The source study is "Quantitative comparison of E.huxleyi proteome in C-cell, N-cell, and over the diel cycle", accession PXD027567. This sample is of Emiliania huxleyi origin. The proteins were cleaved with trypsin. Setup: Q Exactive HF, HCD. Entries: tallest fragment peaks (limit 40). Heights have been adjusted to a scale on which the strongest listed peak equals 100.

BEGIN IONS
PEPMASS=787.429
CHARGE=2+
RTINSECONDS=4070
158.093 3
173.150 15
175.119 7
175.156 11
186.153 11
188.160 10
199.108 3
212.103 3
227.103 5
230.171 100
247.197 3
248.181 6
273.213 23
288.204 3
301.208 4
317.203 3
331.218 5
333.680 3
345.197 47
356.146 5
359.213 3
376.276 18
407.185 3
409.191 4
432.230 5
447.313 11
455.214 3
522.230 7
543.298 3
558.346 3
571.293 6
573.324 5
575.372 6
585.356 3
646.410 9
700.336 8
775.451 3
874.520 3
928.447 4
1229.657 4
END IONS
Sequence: [TMT6plex]-DPEEVEAQAK[TMT6plex]
Posterior probability: 0.99
Mods: a TMT 6/10/11-plex tag on the N-terminus and a TMT 6/10/11-plex tag on K10
Calculated monoisotopic mass: 1572.8401 Da
Cleavages seen: 8 of 9
Protein: Small ribosomal subunit protein uS2 (EHUX00137_LOCUS29396, R1E369)
Peak annotations:
tag ion: 230.171
a1: 317.203
b1: 345.197
internal-PEE: 356.146
y1: 376.276
y2: 447.313
internal-PEEV: 455.214
a3: 543.298
y3-NH3: 558.346
b3: 571.293
y3: 575.372
y4: 646.410
b4: 700.336
y5: 775.451
y6: 874.520
b6: 928.447
y9: 1229.657